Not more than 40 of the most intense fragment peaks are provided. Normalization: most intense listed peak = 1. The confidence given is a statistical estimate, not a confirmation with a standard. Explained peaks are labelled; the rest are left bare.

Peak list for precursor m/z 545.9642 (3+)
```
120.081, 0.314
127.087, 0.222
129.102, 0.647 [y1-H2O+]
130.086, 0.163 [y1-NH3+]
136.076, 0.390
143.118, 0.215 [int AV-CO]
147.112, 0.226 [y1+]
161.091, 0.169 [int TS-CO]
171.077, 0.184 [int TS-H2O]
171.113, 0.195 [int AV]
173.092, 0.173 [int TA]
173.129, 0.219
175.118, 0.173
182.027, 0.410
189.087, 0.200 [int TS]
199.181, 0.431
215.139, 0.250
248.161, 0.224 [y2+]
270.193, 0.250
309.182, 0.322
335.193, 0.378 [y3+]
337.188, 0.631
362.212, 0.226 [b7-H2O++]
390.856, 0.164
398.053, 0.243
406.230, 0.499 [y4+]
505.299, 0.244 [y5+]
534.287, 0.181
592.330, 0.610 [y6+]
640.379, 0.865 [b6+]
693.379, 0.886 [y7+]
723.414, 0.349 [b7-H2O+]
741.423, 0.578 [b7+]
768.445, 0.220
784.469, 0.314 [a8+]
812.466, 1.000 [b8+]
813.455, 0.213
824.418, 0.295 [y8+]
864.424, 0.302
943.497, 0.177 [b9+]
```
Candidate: VVRAVDTAMTSVASTK - 0.99
Monoisotopic mass: 1634.8662 Da
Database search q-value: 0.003
Measured neutral mass: 1634.871 Da
Cleavage: one end was not made by the enzyme

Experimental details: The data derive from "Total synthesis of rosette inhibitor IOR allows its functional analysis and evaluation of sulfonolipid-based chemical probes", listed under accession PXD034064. Proteins were proteolysed with trypsin.